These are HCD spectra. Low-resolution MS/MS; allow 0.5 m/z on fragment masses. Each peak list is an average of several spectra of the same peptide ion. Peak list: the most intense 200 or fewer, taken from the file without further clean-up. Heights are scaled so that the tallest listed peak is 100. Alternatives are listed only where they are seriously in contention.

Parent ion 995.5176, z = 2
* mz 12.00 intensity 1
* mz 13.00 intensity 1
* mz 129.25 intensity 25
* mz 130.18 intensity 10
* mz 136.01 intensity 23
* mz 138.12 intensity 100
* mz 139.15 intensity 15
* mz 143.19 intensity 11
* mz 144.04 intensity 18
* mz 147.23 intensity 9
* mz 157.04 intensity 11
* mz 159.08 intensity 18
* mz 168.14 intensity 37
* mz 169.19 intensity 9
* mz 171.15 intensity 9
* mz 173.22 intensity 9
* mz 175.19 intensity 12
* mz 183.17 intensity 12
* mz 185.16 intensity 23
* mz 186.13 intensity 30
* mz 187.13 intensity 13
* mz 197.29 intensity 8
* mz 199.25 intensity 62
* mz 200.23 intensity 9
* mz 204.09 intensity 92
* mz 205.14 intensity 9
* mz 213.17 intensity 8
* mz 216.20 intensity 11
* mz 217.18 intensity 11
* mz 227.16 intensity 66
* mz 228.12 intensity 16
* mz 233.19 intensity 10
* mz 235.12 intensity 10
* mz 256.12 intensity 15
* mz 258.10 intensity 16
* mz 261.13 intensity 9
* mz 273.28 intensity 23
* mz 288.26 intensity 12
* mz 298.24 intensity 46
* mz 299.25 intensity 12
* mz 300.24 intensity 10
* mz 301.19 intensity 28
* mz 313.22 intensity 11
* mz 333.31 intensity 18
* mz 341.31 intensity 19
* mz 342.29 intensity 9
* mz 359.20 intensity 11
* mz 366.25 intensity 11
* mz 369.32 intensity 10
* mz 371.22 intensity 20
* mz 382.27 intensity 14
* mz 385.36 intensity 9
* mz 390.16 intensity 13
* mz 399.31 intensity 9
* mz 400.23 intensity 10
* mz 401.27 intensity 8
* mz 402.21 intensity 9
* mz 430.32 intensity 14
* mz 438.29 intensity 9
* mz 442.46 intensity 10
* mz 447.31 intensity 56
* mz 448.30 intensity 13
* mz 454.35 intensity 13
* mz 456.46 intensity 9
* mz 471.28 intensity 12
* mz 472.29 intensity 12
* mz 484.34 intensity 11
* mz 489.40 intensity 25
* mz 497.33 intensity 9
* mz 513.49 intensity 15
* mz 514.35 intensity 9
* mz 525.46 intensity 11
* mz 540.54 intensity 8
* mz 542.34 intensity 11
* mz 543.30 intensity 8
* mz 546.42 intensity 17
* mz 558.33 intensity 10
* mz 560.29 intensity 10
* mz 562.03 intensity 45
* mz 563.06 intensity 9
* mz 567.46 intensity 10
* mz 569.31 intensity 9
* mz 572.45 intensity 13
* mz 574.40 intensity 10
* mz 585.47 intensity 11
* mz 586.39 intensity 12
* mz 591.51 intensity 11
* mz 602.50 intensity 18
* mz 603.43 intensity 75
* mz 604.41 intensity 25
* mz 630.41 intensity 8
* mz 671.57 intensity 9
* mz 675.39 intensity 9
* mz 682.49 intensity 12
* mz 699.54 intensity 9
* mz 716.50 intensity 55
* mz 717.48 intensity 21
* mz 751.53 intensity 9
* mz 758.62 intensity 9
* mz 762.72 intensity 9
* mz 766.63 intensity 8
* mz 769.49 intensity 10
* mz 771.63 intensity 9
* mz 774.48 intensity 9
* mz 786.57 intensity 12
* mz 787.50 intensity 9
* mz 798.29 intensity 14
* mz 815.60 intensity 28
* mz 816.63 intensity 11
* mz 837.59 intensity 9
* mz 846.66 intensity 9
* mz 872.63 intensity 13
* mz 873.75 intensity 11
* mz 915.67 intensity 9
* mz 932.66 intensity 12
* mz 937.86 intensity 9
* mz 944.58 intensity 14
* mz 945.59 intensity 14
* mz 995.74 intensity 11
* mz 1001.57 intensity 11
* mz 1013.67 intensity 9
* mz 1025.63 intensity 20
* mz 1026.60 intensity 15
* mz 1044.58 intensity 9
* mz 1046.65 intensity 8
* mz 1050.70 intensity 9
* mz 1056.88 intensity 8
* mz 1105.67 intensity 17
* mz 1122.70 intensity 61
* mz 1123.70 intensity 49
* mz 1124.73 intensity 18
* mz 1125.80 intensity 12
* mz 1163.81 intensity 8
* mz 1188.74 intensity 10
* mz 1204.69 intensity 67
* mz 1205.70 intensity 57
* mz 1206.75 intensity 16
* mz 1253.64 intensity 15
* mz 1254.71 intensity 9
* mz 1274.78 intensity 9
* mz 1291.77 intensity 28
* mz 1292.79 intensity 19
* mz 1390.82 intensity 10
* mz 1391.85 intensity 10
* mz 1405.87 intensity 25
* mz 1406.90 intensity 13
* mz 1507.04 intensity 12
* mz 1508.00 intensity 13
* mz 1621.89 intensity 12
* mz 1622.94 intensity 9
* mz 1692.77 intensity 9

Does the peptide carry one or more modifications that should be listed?
Negative.

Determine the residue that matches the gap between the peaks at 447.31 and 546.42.
The observed gap, 99.11, agrees with the residue mass of valine (V), 99.07.

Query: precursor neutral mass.
Multiplying (m/z − 1.00728) by 2 gives a neutral mass of 1989.021 Da.

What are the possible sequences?
1. ILAADTNSPYEVLGVNWK | 0.99

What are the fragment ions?
147.23 y1 | 159.08 Imm-W | 199.25 a2 | 227.16 b2 | 298.24 b3 | 333.31 y2 | 341.31 a4 | 369.32 b4 | 430.32 y3-NH3 | 447.31 y3 | 448.30 y3 13C | 456.46 a5 | 484.34 b5 | 546.42 y4 | 567.46 b6-H2O | 585.47 b6 | 586.39 y5-NH3 | 603.43 y5 | 604.41 y5 13C | 682.49 b7-NH3 | 699.54 b7 | 716.50 y6 | 717.48 y6 13C | 769.49 b8-NH3 | 786.57 b8 | 815.60 y7 | 816.63 y7 13C | 944.58 y8 | 1046.65 b10 | 1204.69 y10 | 1205.70 y10 13C | 1274.78 b12 | 1291.77 y11 | 1292.79 y11 13C | 1405.87 y12 | 1406.90 y12 13C | 1621.89 y14 | 1622.94 y14 13C | 1692.77 y15

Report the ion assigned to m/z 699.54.
Ion b7 is the peak at m/z 699.54: the first 7 residues (ILAADTN), charge 1+.